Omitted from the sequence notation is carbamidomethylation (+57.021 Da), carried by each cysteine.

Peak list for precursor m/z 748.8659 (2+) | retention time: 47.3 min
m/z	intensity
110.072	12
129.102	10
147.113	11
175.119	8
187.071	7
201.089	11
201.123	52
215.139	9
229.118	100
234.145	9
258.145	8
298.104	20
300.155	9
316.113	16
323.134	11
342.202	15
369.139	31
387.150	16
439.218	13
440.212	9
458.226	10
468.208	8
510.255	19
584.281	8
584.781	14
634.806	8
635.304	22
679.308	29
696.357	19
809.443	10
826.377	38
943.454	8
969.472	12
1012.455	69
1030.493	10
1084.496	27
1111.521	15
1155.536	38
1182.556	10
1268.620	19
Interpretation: VEIADCLSVAYEK - 0.99
Chemical formula: C65H105N15O23S
Explained intensity: 47%
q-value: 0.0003
Order not fixed by the main ion series: V1-E2, S8-V9, Y11-E12
Labelled peaks:
110.072	12	unassigned
129.102	10	y1-H2O
147.113	11	y1
175.119	8	unassigned
187.071	7	unassigned
201.089	11	unassigned
201.123	52	a2
215.139	9	unassigned
229.118	100	b2
234.145	9	unassigned
258.145	8	y2-H2O
298.104	20	unassigned
300.155	9	internal IAD
316.113	16	unassigned
323.134	11	unassigned
342.202	15	b3
369.139	31	unassigned
387.150	16	unassigned
439.218	13	y3
440.212	9	unassigned
458.226	10	unassigned
468.208	8	unassigned
510.255	19	y4
584.281	8	unassigned
584.781	14	unassigned
634.806	8	unassigned
635.304	22	unassigned
679.308	29	unassigned
696.357	19	y6
809.443	10	y7
826.377	38	unassigned
943.454	8	unassigned
969.472	12	y8
1012.455	69	unassigned
1030.493	10	unassigned
1084.496	27	y9
1111.521	15	unassigned
1155.536	38	y10
1182.556	10	unassigned
1268.620	19	y11
Likely interfering peptide: EGEAVWFGCEVSK/2 at m/z 749.34, with b2 187.071, y2 234.145, b3 316.113, b4 387.150, y6 679.308, y7 826.377, y8 1012.455, y9 1111.521, y10 1182.556

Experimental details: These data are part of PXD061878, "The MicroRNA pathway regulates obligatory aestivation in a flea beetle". The sample originates from Psylliodes chrysocephalus. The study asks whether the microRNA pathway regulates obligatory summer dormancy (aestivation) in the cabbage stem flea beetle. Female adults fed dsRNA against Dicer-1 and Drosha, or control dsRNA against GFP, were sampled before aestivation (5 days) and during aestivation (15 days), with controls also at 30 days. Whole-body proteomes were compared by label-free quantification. Recorded for this sample: material: whole body, adult females (pool of 4). Proteins were digested with trypsin. Instrument: Q Exactive, HCD.